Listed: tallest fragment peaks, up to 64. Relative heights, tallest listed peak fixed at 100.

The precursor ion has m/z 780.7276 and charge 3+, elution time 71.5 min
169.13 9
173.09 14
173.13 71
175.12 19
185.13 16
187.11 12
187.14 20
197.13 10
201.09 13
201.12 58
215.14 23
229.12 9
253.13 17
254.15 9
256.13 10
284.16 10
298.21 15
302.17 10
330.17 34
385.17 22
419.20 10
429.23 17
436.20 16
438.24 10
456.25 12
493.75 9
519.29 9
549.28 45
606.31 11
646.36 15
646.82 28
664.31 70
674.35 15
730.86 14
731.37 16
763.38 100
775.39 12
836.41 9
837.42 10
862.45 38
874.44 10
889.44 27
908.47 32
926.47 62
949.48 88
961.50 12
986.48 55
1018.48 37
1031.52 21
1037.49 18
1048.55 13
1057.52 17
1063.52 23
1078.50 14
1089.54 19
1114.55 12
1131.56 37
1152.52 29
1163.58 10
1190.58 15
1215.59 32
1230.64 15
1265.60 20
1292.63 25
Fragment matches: 175.12 y1, 436.20 y3, 549.28 y4, 664.31 y5, 763.38 y6, 862.45 y7, 949.48 y8, 1048.55 y9, 1163.58 y10, 961.50 y17++, 1063.52 y19++, 215.14 b2, 419.20 b4, 908.47 b8, 1292.63 b12, 646.82 b12++, 1031.52 y9-NH3, 197.13 b2-H2O, 254.15 b3-H2O, 1089.54 b10-NH3, 730.86 b14-H2O++, 187.14 a2, 173.09 internal-TA, 187.11 internal-VS, 201.12 internal-DL-CO, 229.12 internal-DL, 330.17 internal-DLT, 385.17 internal-PTAD, 429.23 internal-VDLT, 731.37 b14-H2O++ isotope
First choice: LTGM(ox)SFRVPTADVSVVDLTC(cam)R (99%)
Mods: oxidation on M4 and carbamidomethylation on C20; Chemical formula: C99H166N28O33S2; Calculated monoisotopic mass: 2339.1614 Da; Share of listed intensity explained: 55%; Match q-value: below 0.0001; Precursor neutral mass: 2339.161 Da; Residues the ladder does not order: L1-T2, G3-M4, S5-V8, P9-A11, T19-C20

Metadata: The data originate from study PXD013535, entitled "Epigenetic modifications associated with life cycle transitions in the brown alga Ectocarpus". Source organism: Ectocarpus siliculosus. Conditions of this sample: strain: Ec32; material: histones from isolated nuclei; extract: acid-extracted histones, SDS-PAGE gel band, protease digest. The protein sample was treated with trypsin for digestion. Peptides were fragmented with HCD and the spectra were recorded on Q Exactive HF-X.